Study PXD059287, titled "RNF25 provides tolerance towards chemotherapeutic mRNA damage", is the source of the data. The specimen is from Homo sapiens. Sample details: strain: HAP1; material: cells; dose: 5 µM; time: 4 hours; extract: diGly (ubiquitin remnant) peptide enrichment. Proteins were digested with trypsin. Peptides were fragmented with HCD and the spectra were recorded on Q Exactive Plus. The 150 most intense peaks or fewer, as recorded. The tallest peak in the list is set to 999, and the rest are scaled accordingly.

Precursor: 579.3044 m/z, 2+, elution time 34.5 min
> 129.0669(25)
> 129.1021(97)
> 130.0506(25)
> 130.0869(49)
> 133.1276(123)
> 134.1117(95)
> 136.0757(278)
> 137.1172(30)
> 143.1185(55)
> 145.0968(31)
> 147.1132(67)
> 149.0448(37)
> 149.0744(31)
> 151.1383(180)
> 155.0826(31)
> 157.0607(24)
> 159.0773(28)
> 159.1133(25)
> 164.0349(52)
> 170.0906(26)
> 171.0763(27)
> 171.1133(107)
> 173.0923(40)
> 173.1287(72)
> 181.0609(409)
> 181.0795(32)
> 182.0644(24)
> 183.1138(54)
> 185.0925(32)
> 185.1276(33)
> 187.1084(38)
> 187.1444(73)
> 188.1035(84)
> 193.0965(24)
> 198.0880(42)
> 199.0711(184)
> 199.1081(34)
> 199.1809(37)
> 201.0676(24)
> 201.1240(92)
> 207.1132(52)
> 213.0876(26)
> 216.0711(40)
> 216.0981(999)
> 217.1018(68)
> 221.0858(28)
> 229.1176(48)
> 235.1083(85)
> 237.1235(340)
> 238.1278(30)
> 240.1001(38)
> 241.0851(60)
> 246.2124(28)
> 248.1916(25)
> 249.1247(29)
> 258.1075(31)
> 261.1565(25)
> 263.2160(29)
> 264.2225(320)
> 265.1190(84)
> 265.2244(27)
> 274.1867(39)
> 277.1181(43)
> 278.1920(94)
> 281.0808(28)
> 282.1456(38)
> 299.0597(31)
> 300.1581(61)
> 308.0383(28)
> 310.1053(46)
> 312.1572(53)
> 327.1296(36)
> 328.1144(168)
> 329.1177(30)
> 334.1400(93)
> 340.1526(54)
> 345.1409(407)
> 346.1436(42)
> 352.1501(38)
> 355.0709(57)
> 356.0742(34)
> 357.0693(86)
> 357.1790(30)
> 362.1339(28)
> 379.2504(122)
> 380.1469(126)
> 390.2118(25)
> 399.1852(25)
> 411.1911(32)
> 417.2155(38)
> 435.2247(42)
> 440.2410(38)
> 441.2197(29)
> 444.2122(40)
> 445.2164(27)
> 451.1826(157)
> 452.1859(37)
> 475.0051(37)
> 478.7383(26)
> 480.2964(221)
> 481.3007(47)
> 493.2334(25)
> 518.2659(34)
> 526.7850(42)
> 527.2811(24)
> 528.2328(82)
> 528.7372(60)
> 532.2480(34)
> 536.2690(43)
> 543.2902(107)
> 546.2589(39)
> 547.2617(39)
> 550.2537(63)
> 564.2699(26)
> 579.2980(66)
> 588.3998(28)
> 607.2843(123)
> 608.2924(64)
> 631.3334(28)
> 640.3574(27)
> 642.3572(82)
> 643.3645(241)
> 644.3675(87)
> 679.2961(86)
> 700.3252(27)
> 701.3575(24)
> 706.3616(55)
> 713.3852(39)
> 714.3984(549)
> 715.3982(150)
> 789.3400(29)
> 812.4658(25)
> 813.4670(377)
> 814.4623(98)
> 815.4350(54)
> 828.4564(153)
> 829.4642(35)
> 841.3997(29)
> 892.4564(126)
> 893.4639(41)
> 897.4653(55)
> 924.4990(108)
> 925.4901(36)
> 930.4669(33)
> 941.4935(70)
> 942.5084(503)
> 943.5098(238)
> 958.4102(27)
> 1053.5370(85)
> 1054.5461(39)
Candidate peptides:
1) SQEVAYTDIK[Label:2H(4)]: very high, 99%
Modified residues: a SILAC label on K10
Monoisotopic mass: 1156.5914 Da
Precursor error: +2.5 ppm
Intensity explained: 61%
Bonds covered: 8 of 9
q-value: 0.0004
Protein match: Glycogen synthase kinase-3 alpha (GSK3A, P49840)
Location: 114-123
Measured neutral mass: 1156.594 Da
Order not shown by the fragments: S1-Q2
Ions assigned: y1-H2O at 133.1276 | y1-NH3 at 134.1117 | immonium Y at 136.0757 | int. VA-CO at 143.1185 | y1 at 151.1383 | int. VA at 171.1133 | a2 at 188.1035 | b2-H2O at 198.0880 | b2-NH3 at 199.0711 | int. EV-CO at 201.1240 | int. AY-CO at 207.1132 | b2 at 216.0981 | b2 M+1 at 217.1018 | int. EV at 229.1176 | int. AY at 235.1083 | int. YT-CO at 237.1235 | int. YT-CO M+1 at 238.1278 | int. QE-H2O at 240.1001 | y2-H2O at 246.2124 | int. QE at 258.1075 | y2 at 264.2225 | int. YT at 265.1190 | y2 M+1 at 265.2244 | int. EVA-H2O at 282.1456 | int. EVA at 300.1581 | b3-H2O at 327.1296 | b3-NH3 at 328.1144 | b3-NH3 M+1 at 329.1177 | b3 at 345.1409 | b3 M+1 at 346.1436 | int. QEV at 357.1790 | int. YTD-H2O at 362.1339 | y3 at 379.2504 | int. YTD at 380.1469 | int. VAYT at 435.2247 | b4 at 444.2122 | int. AYTD at 451.1826 | int. AYTD M+1 at 452.1859 | y4 at 480.2964 | y4 M+1 at 481.3007 | int. YTDI at 493.2334 | y9-H2O^2+ at 526.7850 | y5 at 643.3645 | y5 M+1 at 644.3675 | y6 at 714.3984 | y6 M+1 at 715.3982 | y7 at 813.4670 | y8-H2O at 924.4990 | y8-NH3 at 925.4901 | y8 at 942.5084 | y8 M+1 at 943.5098 | y9-NH3 at 1053.5370 | y9-NH3 M+1 at 1054.5461